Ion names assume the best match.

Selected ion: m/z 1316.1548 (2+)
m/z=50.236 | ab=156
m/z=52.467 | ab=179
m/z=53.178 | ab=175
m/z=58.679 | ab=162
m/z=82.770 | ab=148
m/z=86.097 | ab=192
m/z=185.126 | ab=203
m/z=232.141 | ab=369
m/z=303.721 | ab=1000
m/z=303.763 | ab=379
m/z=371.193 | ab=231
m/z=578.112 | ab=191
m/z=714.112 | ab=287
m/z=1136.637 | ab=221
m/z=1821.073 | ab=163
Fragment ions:
* 232.14 = y2 +GR
* 185.13 = b2 +AL
* 371.19 = b4 +AD
* 86.10 = imm(L/I)
Interpretation: ALADAGLDVIGIEDVTNFPEMLDGR
ID confidence: uncertain, 60%
Alternatives: none
Observed mass: 2630.295 Da

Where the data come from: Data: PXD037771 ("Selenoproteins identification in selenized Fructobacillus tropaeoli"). Sample species: Fructobacillus tropaeoli. Experimental condition: strain: CRL 2034; material: cell-free extract; medium: MRSf; time: 24 h growth; extract: size-exclusion chromatography selenium peak fraction, trypsin digest. The peptides come from proteins digested with trypsin. The instrument was Q Exactive HF, and the fragmentation method was HCD.